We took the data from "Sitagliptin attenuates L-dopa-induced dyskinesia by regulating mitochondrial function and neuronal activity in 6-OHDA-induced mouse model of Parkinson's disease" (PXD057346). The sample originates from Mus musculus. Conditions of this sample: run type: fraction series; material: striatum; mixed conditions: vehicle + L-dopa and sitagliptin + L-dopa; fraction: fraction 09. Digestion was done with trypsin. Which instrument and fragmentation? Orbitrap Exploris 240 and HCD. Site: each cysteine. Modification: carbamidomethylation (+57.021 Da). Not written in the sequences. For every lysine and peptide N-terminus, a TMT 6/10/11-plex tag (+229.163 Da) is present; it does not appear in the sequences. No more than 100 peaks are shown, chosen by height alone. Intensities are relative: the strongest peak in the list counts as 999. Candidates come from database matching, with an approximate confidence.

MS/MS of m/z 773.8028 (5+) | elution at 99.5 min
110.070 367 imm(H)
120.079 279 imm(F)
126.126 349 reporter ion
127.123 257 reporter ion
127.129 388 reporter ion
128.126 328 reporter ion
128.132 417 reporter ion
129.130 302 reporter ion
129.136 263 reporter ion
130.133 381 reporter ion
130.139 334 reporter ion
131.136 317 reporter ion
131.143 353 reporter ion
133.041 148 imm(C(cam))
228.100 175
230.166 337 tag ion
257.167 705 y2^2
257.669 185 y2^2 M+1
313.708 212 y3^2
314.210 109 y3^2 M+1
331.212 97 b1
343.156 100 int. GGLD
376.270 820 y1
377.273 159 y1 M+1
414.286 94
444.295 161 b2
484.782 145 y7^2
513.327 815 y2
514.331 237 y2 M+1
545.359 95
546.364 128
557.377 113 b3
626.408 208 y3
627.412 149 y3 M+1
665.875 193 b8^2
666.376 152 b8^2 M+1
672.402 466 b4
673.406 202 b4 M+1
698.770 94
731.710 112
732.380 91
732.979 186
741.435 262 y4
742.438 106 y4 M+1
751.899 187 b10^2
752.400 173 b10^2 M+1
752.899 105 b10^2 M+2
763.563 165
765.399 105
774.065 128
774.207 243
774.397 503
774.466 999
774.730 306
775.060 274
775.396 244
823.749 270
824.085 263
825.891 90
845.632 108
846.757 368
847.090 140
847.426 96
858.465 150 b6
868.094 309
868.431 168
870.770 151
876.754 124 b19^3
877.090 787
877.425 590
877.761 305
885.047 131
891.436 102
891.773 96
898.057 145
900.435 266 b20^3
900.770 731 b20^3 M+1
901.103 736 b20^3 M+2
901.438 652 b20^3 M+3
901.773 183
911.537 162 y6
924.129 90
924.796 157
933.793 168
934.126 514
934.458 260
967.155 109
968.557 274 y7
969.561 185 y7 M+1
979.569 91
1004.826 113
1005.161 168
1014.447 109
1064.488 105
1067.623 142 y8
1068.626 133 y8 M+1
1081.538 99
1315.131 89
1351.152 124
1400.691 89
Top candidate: TIIN[Deamidated]ADKDGDGRISFEEFCAVVGGLDIHK
Probability correct: 99%
PTMs: deamidation on N4
Error: -14.5 ppm
Share of listed intensity explained: 58%
Backbone bonds with an ion: 16 of 28
Protein's organism: Mus musculus
Precursor neutral mass: 3863.978 Da
Order taken from the database: A5-D6, K7-D8, G9-D10, G11-C19, G24-L25